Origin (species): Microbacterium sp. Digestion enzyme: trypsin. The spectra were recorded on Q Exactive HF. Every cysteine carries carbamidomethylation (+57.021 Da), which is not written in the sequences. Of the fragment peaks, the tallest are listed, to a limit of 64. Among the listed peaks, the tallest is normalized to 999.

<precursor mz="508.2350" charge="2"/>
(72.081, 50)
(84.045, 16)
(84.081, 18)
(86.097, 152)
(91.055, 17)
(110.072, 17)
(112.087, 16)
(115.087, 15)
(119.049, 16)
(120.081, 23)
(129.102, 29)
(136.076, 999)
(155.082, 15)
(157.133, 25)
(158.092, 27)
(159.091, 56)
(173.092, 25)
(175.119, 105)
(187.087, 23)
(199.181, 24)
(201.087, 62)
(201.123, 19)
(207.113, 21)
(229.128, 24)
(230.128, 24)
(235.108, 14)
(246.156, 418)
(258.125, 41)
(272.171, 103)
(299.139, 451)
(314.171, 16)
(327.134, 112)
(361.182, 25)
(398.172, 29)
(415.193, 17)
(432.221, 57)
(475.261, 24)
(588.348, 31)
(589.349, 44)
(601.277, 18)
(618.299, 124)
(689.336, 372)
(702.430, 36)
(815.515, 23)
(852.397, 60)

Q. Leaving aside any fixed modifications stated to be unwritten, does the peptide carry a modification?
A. No reportable modification.

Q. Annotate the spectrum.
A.
y1 +R: 175.119
y2 +A: 246.156
y3 +D: 361.182
y4 +A: 432.221
y5 +W: 618.299
y6 +A: 689.336
y7 +Y: 852.397
b2 +YY: 327.134
b3 +A: 398.172
y1-NH3: 158.092
y2-NH3: 229.128
y4-NH3: 415.193
y5-NH3: 601.277
a2: 299.139
internal YA-CO: 207.113
internal AW-CO: 230.128
internal YA: 235.108
internal AW: 258.125
imm. R-NH3: 112.087
imm. Y: 136.076
imm. W: 159.091

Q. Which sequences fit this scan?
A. YYAWADAR
Confidence in the match: 0.99
Other contenders: n/a